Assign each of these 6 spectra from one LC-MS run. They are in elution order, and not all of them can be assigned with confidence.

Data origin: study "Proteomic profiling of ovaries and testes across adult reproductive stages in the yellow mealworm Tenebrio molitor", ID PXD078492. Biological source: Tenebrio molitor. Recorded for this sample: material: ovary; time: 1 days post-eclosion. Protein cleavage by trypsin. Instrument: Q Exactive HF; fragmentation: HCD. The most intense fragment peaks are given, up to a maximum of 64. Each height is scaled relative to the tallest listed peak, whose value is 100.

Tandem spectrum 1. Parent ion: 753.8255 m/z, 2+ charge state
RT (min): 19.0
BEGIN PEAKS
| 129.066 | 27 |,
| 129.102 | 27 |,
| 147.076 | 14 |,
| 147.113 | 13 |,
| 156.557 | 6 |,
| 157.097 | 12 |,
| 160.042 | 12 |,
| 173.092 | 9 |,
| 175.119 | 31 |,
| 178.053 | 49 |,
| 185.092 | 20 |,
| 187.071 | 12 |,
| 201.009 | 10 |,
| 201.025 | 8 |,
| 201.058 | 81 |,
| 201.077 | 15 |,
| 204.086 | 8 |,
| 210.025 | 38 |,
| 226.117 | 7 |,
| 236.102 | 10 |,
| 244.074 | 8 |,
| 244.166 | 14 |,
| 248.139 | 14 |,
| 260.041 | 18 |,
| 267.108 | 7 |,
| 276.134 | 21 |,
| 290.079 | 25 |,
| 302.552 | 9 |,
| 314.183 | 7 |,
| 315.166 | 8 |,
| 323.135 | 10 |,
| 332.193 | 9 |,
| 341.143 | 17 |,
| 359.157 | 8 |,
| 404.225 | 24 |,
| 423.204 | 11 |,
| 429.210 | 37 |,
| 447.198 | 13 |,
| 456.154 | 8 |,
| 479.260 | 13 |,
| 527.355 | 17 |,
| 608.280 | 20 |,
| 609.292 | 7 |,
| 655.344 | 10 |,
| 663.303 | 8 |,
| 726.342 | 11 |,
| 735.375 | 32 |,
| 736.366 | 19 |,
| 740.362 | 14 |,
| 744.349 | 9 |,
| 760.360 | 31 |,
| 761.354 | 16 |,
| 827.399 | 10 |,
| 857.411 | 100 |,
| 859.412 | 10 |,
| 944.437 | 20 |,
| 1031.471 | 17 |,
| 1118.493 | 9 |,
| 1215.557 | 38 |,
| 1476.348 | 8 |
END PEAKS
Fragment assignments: 175.119 -> y1 +R; 404.225 -> y4 +AGT; 663.303 -> y7 +GSD; 760.360 -> y8 +P; 857.411 -> y9 +P; 429.210 -> y9^2; 944.437 -> y10 +S; 1031.471 -> y11 +S; 1118.493 -> y12 +S; 1215.557 -> y13 +P; 608.280 -> y13^2; 290.079 -> b2 +EC[Carbamidomethyl]; 456.154 -> b4-18; 359.157 -> int. PSSS
Proposed peptides:
* EC[Carbamidomethyl]PSSSPPGSDAGTR at M+2 (confidence 0.99)
Mods: carbamidomethylation on C2

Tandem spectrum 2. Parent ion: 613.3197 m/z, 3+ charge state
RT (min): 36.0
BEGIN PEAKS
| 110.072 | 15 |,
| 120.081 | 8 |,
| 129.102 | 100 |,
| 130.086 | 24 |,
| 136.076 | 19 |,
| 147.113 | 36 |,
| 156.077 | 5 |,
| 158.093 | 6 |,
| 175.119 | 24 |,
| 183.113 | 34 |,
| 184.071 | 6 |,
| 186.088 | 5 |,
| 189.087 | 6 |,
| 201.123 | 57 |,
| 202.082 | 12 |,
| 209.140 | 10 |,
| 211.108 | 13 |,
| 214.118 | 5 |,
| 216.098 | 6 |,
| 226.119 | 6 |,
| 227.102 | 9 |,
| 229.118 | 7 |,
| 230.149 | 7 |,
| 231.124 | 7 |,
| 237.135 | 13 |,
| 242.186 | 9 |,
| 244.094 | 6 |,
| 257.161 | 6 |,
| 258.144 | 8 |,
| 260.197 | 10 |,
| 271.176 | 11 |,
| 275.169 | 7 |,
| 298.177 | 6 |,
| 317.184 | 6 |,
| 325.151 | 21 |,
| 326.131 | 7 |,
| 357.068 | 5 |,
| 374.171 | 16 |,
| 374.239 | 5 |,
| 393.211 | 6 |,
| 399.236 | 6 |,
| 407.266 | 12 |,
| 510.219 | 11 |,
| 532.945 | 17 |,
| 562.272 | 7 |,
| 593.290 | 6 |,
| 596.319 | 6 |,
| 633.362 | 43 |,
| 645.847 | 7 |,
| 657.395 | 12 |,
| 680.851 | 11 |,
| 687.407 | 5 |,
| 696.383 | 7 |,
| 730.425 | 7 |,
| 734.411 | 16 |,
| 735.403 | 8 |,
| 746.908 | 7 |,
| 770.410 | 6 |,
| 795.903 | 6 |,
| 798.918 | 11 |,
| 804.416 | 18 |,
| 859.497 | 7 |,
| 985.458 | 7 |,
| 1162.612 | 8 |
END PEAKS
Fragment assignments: 147.113 -> y1 +K; 260.197 -> y2 +I; 407.266 -> y3 +F; 633.362 -> y5 +PE; 317.184 -> y5^2; 734.411 -> y6 +T; 1162.612 -> y10; 696.383 -> y12^2 +TK; 746.908 -> y13^2 +T; 804.416 -> y14^2 +D; 229.118 -> b2 +EV; 129.102 -> y1-18; 130.086 -> y1-17; 242.186 -> y2-18; 795.903 -> y14-17^2; 211.108 -> b2-18; 593.290 -> b11-18^2; 201.123 -> a2; 374.171 -> int. PEF; 120.081 -> Imm-F
Proposed peptides:
* EVDTTKGENKTPEFIK at M+2 (confidence 0.99)
Mods: none

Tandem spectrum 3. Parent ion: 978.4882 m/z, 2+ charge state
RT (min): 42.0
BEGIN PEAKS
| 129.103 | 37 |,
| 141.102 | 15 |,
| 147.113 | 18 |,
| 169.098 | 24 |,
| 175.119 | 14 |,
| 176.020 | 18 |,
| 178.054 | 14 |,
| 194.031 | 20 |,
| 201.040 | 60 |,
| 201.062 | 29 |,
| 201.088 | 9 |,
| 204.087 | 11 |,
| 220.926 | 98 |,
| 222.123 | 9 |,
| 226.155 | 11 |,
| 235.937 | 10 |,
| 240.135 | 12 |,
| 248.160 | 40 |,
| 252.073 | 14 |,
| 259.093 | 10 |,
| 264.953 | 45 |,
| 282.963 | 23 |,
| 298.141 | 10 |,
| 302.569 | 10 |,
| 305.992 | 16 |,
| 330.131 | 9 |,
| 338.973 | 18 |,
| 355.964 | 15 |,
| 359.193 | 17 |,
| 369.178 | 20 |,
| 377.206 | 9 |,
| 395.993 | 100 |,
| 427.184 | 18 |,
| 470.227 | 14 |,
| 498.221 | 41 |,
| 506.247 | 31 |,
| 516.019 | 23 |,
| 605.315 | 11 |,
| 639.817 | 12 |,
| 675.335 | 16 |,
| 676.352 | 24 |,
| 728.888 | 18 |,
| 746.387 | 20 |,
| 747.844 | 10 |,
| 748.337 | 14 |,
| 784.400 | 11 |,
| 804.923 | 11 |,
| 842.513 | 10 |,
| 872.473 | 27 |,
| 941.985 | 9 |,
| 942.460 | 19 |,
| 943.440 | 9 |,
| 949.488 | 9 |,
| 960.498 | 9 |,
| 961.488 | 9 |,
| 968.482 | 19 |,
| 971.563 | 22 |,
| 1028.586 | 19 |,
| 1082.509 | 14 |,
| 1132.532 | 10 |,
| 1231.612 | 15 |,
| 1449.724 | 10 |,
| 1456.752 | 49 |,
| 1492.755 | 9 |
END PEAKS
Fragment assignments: 147.113 -> y1 +K; 248.160 -> y2 +T; 377.206 -> y3 +E; 506.247 -> y4 +E; 605.315 -> y5 +V; 676.352 -> y6 +A; 872.473 -> y8 +PV; 1231.612 -> y11 +TEE; 1456.752 -> y13 +PK; 728.888 -> y13^2; 169.098 -> b2 +AP; 240.135 -> b3 +A; 369.178 -> b4 +E; 498.221 -> b5 +E; 1082.509 -> b10; 639.817 -> b12^2 +PV; 675.335 -> b13^2 +A; 129.103 -> y1-18; 359.193 -> y3-18; 784.400 -> y14-18^2; 222.123 -> b3-18; 141.102 -> a2; 470.227 -> a5; 968.482 -> prec-18^2; 298.141 -> int. PAE; 330.131 -> int. AEE; 427.184 -> int. PAEE
Proposed peptides:
* APAEEPKTEEPVAVEETK at M+2 (confidence 0.99)
Mods: none

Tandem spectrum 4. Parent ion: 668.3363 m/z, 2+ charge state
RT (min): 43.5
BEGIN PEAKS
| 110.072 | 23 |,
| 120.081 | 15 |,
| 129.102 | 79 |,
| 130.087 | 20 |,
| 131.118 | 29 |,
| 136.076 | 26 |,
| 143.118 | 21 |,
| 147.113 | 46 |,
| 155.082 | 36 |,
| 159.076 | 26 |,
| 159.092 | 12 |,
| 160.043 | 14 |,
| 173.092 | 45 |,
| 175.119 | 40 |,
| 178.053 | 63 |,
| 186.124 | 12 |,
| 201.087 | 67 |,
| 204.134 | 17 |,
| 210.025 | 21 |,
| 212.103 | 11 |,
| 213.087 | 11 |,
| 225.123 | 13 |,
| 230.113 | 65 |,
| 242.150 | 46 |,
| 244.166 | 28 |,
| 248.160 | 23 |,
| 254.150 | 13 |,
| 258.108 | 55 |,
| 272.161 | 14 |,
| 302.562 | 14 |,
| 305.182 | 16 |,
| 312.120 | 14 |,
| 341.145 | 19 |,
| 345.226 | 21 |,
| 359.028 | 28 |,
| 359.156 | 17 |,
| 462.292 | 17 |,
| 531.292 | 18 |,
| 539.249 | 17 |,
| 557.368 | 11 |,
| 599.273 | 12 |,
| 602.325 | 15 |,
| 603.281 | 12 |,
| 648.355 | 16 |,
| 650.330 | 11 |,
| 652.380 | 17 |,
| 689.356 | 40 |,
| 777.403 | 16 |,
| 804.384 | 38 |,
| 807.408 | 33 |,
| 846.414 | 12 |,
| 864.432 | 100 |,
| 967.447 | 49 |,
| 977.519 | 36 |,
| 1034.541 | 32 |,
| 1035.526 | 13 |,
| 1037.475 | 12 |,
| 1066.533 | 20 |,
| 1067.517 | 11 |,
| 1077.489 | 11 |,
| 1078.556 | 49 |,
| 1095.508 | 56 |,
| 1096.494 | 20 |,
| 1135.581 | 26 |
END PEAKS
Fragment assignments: 147.113 -> y1 +K; 248.160 -> y2 +T; 462.292 -> y4 +TL; 648.355 -> y5 +E[Carbamidomethyl]; 777.403 -> y6 +E; 864.432 -> y7 +S; 977.519 -> y8 +I; 1034.541 -> y9 +G; 1135.581 -> y10 +T; 201.087 -> b2 +AE; 359.156 -> b4 +TG; 129.102 -> y1-18; 130.087 -> y1-17; 846.414 -> y7-18; 341.145 -> b4-18; 173.092 -> a2; 254.150 -> int. TGI-18; 272.161 -> int. TGI
Proposed peptides:
* AETGISEE[Carbamidomethyl]TLTK (confidence 0.70)

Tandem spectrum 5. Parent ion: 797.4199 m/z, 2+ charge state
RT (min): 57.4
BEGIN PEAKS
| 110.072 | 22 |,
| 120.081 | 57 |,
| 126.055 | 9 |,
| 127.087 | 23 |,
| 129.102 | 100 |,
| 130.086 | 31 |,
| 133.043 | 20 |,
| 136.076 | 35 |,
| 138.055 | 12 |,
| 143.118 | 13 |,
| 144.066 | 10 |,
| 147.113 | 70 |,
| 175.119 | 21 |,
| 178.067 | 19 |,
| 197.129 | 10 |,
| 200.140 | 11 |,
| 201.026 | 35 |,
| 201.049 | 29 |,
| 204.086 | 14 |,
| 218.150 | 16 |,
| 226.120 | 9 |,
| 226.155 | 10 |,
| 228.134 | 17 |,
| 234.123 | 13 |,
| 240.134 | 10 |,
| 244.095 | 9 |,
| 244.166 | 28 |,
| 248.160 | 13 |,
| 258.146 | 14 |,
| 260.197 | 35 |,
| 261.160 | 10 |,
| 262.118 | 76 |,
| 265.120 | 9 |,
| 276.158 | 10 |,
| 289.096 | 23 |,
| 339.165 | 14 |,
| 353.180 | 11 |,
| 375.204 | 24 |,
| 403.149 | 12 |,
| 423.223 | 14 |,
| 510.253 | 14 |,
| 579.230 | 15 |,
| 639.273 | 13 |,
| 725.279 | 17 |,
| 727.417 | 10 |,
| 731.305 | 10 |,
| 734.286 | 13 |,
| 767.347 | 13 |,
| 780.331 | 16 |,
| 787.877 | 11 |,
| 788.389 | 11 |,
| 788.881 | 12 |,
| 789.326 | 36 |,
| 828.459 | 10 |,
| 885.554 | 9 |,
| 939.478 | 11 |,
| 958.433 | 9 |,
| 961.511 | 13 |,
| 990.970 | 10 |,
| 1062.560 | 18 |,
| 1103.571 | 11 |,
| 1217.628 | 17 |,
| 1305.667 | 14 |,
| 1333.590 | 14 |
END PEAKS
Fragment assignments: 147.113 -> y1 +K; 244.166 -> y2 +P; 727.417 -> y7; 828.459 -> y8 +T; 1217.628 -> y11 +NFQ; 262.118 -> b2 +FN; 375.204 -> b3 +I; 129.102 -> y1-18; 130.086 -> y1-17; 226.155 -> y2-18; 234.123 -> a2; 120.081 -> Imm-F
Proposed peptides:
* FNINFQTGPNSKPK at M+2 (confidence 0.99)
Mods: none

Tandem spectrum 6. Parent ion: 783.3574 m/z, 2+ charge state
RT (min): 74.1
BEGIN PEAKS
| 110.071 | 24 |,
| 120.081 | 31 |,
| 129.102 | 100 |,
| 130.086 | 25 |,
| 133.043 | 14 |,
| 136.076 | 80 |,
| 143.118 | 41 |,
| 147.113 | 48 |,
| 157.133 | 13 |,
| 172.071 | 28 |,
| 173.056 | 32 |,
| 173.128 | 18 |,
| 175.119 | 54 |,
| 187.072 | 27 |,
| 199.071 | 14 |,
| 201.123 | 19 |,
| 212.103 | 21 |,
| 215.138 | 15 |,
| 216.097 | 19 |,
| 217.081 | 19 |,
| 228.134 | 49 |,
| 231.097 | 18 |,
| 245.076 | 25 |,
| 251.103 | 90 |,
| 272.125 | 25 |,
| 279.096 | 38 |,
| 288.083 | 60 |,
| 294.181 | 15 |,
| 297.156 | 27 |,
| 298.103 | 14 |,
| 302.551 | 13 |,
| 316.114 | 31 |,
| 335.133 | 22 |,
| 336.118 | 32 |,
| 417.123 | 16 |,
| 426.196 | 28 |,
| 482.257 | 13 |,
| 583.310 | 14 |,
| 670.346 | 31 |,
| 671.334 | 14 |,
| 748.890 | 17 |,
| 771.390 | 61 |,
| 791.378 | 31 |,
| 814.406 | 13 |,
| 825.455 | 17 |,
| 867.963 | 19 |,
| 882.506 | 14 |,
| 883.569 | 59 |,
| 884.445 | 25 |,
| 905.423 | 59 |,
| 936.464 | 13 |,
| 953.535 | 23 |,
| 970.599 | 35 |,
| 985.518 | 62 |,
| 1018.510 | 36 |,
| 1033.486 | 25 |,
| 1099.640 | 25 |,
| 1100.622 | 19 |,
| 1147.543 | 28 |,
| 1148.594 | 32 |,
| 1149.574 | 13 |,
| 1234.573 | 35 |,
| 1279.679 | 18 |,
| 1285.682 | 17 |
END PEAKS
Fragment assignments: 147.113 -> y1 +K; 294.181 -> y2 +F; 482.257 -> y4 +ST; 583.310 -> y5 +T; 670.346 -> y6 +S; 771.390 -> y7 +T; 985.518 -> y9 +TL; 1148.594 -> y10 +Y; 173.056 -> b2 +DG; 288.083 -> b3 +D; 417.123 -> b4 +E; 129.102 -> y1-18; 130.086 -> y1-17; 120.081 -> Imm-F; 136.076 -> Imm-Y
Proposed peptides:
* DGDEYTLTSTSTFK at M+1 (confidence 0.99)
Mods: none